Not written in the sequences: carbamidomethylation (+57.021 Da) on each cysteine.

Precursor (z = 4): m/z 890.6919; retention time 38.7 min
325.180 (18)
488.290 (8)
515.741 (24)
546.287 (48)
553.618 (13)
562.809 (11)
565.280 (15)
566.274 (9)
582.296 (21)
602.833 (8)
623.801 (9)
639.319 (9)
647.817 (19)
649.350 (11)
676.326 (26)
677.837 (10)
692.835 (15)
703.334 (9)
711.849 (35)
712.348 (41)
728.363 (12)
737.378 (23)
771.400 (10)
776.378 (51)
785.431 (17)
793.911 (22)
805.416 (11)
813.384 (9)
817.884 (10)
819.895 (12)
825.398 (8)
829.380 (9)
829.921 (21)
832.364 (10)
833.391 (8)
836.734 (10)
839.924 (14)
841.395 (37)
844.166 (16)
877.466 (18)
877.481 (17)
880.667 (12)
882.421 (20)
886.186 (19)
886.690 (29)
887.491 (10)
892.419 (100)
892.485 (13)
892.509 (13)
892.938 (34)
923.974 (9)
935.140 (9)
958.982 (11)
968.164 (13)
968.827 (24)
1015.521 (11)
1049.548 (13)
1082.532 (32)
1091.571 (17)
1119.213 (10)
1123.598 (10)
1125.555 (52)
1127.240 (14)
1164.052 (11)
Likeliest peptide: SVEDEVTNRVPASFLQEHNNAVFVLDKEASSK (very likely, 90%)
Elemental formula: C154H243N43O54; Error: -5.8 ppm; Explained intensity: 17%; Bond coverage: 9 of 31; Measured neutral mass: 3558.738 Da; Order taken from the database: S1-V2, E3-R9, P11-S13, F14-L15, Q16-E17, H18-V22, F23-V24, L25-D26, K27-K32
Annotation: 649.350 is y6, 325.180 is y6++, 877.466 is y8, 1123.598 is y10, 829.921 is y15++, 553.618 is y15+++, 639.319 is y17+++, 844.166 is y30++++, 515.741 is b9++, 565.280 is b10++, 692.835 is b13++, 602.833 is y11-H2O++, 886.186 is prec-H2O++++

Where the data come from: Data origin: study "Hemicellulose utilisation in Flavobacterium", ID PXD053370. The sample was sourced from Flavobacterium sp. F52. The sample: material: whole cells; medium: minimal A medium with glucose. The sample was digested using trypsin. Acquired on Orbitrap Fusion.